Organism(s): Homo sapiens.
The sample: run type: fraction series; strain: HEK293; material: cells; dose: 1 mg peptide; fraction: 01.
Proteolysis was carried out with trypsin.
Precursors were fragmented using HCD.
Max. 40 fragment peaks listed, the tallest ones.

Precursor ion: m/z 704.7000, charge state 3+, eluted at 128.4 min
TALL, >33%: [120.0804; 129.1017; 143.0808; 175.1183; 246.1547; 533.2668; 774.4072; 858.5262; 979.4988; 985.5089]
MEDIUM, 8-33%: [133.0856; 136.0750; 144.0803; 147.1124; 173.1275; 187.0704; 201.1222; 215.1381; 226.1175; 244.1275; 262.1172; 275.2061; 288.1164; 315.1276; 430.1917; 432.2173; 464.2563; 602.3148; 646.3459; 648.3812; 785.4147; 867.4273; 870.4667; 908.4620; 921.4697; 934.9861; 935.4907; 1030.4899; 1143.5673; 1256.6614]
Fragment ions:
- 147.1124: y1+
- 275.2061: y2+
- 602.3148: y5+
- 867.4273: y7+
- 1030.4899: y8+
- 1143.5673: y9+
- 1256.6614: y10+
- 785.4147: y13++
- 870.4667: y15++
- 934.9861: y16++
- 985.5089: y17++
- 143.0808: b1+
- 244.1275: b2+
- 430.1917: b4+
- 129.1017: y1-H2O+
- 226.1175: b2-H2O+
- 288.1164: int. TEG
- 136.0750: Imm-Y
- 935.4907: y16++ isotope
Hits:
1) (carb)-VTEGLVDVILYHQPDDKK | 0.99
Monoisotopic mass: 2111.0899 Da; Intensity explained: 43%; Backbone bonds with an ion: 12 of 17; Source protein: Heterogeneous nuclear ribonucleoprotein R (HNRNPR, O43390); Taxon: Homo sapiens